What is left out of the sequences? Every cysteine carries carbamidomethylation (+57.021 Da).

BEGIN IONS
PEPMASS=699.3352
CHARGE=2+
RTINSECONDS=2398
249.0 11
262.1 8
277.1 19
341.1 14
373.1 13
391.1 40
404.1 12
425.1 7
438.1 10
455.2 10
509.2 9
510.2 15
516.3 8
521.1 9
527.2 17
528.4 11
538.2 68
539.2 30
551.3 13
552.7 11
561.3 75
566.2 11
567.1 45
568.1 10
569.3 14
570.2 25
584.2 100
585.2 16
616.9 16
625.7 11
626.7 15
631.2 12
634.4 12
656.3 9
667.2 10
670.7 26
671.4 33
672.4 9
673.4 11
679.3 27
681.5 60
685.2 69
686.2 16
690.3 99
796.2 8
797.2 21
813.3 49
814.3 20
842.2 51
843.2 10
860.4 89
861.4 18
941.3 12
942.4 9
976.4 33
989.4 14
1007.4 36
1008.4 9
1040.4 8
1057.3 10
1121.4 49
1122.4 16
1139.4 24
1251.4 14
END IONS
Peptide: FENFYIGWGHK
Probability: 99%
Monoisotopic mass: 1396.6564 Da; Precursor mass error: -0.4 ppm; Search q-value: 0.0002
Identified fragments: 249.0 [a2] | 277.1 [b2] | 341.1 [y3] | 373.1 [b3-H2O] | 391.1 [b3] | 509.2 [y4-H2O] | 510.2 [a4 or y4-NH3] | 521.1 [b4-NH3] | 527.2 [y4] | 538.2 [b4] | 539.2 [b4 isotope] | 561.3 [y9 2+] | 584.2 [y5] | 585.2 [y5 isotope] | 625.7 [y10 2+] | 690.3 [p-H2O 2+] | 796.2 [b6-H2O] | 797.2 [b6-NH3] | 860.4 [y7] | 861.4 [y7 isotope] | 1007.4 [y8] | 1008.4 [y8 isotope] | 1040.4 [b8-NH3] | 1057.3 [b8] | 1121.4 [y9] | 1122.4 [y9 isotope] | 1251.4 [b10]

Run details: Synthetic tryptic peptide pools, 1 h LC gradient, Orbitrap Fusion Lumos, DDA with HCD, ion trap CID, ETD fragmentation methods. Fragmentation was done with CID. Fragments were measured at unit resolution, so match them within 0.5 m/z. Material: synthetic peptides.